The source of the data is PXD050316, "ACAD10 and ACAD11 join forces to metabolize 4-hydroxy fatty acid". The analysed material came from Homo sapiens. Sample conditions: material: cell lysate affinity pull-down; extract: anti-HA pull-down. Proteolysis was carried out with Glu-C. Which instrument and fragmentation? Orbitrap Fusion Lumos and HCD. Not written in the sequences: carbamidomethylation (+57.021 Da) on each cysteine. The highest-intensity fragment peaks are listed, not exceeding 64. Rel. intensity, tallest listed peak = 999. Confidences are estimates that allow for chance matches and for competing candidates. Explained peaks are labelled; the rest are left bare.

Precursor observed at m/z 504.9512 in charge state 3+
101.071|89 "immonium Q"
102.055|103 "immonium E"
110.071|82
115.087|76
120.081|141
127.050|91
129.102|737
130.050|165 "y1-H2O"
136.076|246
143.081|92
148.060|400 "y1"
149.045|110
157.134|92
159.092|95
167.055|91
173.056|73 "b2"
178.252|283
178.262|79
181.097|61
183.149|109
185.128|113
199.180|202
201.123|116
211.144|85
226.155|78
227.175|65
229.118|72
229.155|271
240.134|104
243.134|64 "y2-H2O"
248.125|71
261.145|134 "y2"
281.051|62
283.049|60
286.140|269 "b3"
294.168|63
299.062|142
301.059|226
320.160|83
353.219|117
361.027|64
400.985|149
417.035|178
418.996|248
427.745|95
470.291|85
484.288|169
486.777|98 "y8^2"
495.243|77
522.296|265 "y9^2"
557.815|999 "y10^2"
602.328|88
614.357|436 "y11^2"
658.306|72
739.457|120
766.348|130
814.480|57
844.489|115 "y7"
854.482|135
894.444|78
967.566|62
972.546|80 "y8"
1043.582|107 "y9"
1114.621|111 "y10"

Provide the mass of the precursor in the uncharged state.
Take the m/z, subtract 1.00728, multiply what remains by 3, and you get 1511.832 Da.

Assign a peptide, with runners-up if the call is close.
GDLIAAQARLKDLE
Estimated confidence: high
Not ruled out: none in contention

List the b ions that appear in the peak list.
b2 and b3.

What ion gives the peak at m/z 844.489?
That's y7 at m/z 844.489, in other words the last 7 residues (ARLKDLE), charge 1+.

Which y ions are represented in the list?
y1, y2, y7, y8, y9, y10 and y11.

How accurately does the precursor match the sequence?
Referenced to the computed m/z of 504.9509, the error is +0.7 ppm.